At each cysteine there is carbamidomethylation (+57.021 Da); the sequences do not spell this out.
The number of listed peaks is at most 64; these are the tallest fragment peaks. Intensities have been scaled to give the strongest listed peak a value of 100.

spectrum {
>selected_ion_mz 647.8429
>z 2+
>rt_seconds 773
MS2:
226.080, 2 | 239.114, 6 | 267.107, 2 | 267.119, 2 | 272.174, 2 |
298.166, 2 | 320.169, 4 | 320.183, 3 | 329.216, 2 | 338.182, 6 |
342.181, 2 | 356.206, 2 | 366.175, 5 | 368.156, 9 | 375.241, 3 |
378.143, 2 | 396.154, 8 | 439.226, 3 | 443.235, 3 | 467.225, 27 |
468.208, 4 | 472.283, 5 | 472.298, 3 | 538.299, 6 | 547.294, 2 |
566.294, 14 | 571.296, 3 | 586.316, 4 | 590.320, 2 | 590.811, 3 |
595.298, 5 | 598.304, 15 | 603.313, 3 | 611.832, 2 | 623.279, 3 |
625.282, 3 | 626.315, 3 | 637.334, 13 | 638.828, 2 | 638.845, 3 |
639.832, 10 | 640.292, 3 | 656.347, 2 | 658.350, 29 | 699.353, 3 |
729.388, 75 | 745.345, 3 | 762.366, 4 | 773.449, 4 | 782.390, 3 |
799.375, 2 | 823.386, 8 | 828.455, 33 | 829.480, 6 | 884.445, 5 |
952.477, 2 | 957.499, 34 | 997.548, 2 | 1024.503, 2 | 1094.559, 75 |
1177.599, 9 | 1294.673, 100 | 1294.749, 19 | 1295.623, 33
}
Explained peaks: precursor (1294.67); y10 (1094.56); y7 (729.39); y9 (957.50); y8 (828.46); y6 (658.35); b4 (467.23); y11(2+) (598.30); b5 (566.29); b6 (637.33); y11-H2O (1177.60); int THE (368.16); b8 (823.39); b3 (338.18); int TH (239.11); a5 (538.30); y4 (472.28); int HEV (366.18); b3-H2O (320.17); a4 (439.23); precursor-H2O(2+) (638.83); y2 (272.17); y3-NH3 (342.18); int HE (267.11)
Match: VTHEVAGELSPR
Confidence in the match: 0.99
Modified residues: none | Elemental formula: C55H91N17O19 | Cleavages seen: 8 of 11 | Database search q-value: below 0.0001 | Observed mass: 1293.671 Da

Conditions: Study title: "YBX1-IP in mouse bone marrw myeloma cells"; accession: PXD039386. The biological source of the sample is Mus musculus. The sample: material: bone marrow myeloma cells; treatment: immunoprecipitation with anti-YBX1 antibody; extract: YBX1 immunoprecipitate, in-gel trypsin digest. The peptides result from digestion with trypsin. Acquisition details: instrument Q Exactive HF, fragmentation CID.